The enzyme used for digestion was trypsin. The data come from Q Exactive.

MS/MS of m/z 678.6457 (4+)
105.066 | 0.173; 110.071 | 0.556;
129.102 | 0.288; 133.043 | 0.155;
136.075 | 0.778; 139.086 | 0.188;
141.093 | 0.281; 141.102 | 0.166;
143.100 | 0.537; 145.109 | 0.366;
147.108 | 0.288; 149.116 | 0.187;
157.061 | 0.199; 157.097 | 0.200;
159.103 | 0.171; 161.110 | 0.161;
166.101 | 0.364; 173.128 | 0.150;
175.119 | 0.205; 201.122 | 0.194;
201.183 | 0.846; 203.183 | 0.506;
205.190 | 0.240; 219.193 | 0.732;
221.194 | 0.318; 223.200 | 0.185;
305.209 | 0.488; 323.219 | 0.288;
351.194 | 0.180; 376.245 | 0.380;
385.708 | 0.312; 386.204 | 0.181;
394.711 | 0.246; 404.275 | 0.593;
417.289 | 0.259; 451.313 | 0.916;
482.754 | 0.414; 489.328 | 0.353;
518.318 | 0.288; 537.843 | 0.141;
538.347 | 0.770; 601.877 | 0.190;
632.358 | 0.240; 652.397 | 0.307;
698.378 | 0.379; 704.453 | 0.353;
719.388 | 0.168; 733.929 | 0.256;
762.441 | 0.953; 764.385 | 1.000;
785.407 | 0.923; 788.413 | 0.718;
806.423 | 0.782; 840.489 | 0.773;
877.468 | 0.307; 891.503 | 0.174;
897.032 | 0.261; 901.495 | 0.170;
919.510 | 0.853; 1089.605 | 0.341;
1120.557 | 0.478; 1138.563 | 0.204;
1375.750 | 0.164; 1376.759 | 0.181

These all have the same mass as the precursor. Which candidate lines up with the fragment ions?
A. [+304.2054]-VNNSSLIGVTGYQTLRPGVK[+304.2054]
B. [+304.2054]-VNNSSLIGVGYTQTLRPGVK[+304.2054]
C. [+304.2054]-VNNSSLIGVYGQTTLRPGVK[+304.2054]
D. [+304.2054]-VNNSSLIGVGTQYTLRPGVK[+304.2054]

B
Matched b and y ions by option: 14 for A, 16 for B, 14 for C and 14 for D.

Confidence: confident
Annotated peaks: 762.44 y11++, 451.31 y1, 919.51 b6, 806.42 b5, 136.08 Imm-Y, 840.49 y13++, 788.41 b5-H2O, 404.28 b1, 305.21 intact tag, 704.45 y4, 1089.61 b8, 652.40 y9++, 518.32 b2, 897.03 y14++, 733.93 y10++, 632.36 b3, 601.88 y8++, 901.50 b6-H2O, 719.39 b4, 537.84 y7++